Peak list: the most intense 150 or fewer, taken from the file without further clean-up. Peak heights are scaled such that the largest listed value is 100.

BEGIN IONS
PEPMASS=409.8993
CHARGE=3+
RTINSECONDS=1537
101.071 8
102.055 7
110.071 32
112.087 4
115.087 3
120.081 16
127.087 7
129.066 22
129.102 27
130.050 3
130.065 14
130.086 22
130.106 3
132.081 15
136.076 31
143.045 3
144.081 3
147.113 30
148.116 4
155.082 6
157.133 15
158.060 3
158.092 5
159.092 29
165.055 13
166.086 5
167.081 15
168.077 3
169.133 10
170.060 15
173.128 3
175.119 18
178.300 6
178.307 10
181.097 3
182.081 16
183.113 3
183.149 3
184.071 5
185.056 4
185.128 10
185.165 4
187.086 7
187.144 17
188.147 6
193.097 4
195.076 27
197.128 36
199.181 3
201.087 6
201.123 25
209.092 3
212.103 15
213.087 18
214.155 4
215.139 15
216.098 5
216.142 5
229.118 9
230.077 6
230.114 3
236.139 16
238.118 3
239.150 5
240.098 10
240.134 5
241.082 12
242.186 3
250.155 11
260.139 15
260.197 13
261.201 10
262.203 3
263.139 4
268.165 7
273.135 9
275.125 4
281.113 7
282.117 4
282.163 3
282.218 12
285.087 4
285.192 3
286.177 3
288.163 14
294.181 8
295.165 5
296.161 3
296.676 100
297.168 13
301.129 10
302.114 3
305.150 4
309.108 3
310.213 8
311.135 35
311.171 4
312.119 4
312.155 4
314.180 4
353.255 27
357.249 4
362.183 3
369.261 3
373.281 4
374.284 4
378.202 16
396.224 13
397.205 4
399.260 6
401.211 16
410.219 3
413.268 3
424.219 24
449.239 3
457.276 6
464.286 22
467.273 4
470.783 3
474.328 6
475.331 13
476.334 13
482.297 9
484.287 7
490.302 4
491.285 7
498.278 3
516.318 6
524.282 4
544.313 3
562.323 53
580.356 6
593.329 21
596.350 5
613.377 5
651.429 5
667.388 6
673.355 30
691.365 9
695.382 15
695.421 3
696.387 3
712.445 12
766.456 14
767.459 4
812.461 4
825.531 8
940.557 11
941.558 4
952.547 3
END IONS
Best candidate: TWDLVRPNVK
Confidence: high
Calculated mass: 1226.6772 Da | Share of listed intensity explained: 13% | Cleavages seen: 6 of 9 | From protein: Globin domain-containing protein (O3P69_006682, A0AAW0U537) | Location: 53-62 | Observed mass: 1226.676 Da | Stretches of unproven order: T1-W2, P7-V9
Annotated peaks: immonium R-17 = 112.087, y1-18 = 129.102, y1-17 = 130.086, y1 = 147.113, y1 13C = 148.116, immonium W = 159.092, a2 = 260.139, y7(2+) = 413.268, y4 = 457.276, y8(2+) = 470.783, y5-17 = 596.350, y5 = 613.377, y6-17 = 695.421, y6 = 712.445, y7 = 825.531, y8 = 940.557, y8 13C = 941.558

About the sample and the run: The biological material was derived from Scylla paramamosain. The digestion used trypsin. Mass spectrometer Orbitrap Fusion Lumos, fragmentation HCD.